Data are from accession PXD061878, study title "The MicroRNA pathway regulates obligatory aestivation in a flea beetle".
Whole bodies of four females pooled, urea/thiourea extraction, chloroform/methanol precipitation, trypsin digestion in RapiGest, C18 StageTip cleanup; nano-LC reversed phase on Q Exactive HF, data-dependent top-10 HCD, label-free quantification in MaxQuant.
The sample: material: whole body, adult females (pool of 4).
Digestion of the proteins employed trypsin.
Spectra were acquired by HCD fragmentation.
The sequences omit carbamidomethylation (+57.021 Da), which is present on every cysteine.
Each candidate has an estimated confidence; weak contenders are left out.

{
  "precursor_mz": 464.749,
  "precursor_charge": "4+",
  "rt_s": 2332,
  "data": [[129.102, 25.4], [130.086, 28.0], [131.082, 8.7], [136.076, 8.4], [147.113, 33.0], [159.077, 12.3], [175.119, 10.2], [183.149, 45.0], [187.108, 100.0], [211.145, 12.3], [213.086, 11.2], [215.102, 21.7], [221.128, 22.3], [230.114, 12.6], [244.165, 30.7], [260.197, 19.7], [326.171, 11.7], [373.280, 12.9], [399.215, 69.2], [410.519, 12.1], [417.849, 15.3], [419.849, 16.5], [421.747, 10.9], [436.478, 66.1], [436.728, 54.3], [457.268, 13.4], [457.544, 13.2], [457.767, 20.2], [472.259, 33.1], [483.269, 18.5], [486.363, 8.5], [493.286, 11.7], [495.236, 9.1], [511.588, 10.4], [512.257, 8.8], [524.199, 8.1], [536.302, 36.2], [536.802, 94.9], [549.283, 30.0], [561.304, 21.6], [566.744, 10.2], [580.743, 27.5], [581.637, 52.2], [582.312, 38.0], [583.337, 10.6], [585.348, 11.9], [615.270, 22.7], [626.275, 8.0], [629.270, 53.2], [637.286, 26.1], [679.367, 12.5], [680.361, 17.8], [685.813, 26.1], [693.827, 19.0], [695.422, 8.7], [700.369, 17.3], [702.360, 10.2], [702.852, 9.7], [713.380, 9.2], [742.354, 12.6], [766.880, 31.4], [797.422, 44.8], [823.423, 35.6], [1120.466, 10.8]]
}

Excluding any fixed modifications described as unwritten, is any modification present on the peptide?
No, none to report.

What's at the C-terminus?
K, that is, lysine.

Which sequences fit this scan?
IPLEDRDYCAHLLLK
Match confidence: confident

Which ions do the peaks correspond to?
129.102 is y1-H2O | 130.086 is y1-NH3 | 136.076 is Y immonium | 147.113 is y1 | 183.149 is a2 | 211.145 is b2 | 260.197 is y2 | 373.280 is y3 | 436.478 is y14^4+ | 436.728 is y14^4+ isotope | 457.544 is b11^3+ | 486.363 is y4 | 495.236 is b12^3+ | 511.588 is y12^3+ | 549.283 is y13^3+ | 581.637 is y14^3+ | 685.813 is b11^2+ | 702.360 is y11^2+ | 742.354 is b12^2+ | 766.880 is y12^2+ | 823.423 is y13^2+